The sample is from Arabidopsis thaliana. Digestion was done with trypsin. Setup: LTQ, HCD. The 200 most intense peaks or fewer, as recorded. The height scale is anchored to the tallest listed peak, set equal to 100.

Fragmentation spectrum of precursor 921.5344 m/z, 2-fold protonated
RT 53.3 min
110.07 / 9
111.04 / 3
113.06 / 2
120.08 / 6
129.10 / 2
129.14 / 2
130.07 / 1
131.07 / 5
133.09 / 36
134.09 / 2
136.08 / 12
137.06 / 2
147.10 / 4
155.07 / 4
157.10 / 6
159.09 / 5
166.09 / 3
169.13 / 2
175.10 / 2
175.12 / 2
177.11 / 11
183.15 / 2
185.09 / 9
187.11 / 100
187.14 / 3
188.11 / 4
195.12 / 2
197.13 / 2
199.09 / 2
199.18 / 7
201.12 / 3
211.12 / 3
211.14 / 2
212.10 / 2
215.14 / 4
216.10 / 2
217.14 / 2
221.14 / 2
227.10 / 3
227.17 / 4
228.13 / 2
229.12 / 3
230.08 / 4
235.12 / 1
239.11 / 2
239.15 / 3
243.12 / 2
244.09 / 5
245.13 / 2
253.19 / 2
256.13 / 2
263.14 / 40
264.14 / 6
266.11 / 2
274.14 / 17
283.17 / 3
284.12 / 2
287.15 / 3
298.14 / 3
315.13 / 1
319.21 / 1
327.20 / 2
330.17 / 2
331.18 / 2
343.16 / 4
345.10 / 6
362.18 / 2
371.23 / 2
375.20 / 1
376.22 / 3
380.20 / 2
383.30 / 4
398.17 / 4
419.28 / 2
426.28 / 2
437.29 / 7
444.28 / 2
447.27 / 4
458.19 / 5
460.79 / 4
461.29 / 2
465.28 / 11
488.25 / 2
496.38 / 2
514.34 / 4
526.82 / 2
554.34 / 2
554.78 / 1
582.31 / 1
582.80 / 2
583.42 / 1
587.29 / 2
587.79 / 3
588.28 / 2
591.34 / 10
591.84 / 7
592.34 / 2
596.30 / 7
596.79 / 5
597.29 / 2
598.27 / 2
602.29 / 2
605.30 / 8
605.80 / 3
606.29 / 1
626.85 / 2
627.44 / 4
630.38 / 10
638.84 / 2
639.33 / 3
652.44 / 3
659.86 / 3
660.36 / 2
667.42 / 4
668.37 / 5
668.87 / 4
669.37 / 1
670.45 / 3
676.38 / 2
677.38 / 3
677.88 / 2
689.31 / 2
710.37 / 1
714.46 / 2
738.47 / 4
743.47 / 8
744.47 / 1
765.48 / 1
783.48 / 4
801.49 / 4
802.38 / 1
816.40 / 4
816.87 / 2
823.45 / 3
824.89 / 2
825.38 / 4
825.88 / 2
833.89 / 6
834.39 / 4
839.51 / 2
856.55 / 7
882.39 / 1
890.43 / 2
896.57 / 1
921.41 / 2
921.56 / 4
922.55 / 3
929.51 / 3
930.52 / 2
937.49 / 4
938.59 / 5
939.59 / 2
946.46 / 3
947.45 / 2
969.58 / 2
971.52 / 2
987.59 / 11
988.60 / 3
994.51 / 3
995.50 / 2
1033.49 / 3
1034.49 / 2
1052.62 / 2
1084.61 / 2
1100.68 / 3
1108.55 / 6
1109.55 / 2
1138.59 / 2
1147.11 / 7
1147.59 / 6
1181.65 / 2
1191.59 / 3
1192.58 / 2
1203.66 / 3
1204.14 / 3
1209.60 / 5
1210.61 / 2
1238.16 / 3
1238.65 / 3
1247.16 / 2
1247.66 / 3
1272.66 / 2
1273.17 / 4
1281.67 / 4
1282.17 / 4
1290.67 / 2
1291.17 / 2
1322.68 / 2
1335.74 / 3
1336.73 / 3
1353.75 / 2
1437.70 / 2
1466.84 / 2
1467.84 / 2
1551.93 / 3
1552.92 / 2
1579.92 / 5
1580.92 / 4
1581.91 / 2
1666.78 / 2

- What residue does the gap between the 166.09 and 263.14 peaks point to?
  The peaks are 97.05 apart, matching proline (P) with residue mass 97.05.

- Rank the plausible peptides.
  RGQVLLATVNEATIIPF [90%]

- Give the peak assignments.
  Imm-F (120.08), y1 (166.09), y2-H2O (245.13), y2 (263.14), y2 isotope (264.14), y3 (376.22), b9-H2O++ (460.79), b9-H2O++ isotope (461.29), b10++ (526.82), b5 (554.34), b11++ (591.34), b11++ isotope (591.84), b11++ 2nd isotope (592.34), b12++ (626.85), b6 (667.42), b13-H2O++ (668.37), b13-H2O++ isotope (668.87), b13-H2O++ 2nd isotope (669.37), b13++ (677.38), b13++ isotope (677.88), b7 (738.47), b8 (839.51), b9 (938.59), b9 isotope (939.59), b10 (1052.62), b11 (1181.65), b13-H2O (1335.74), b13-H2O isotope (1336.73), b13 (1353.75), b14 (1466.84), b14 isotope (1467.84), a15 (1551.93), b15 (1579.92), b15 isotope (1580.92), b15 2nd isotope (1581.91)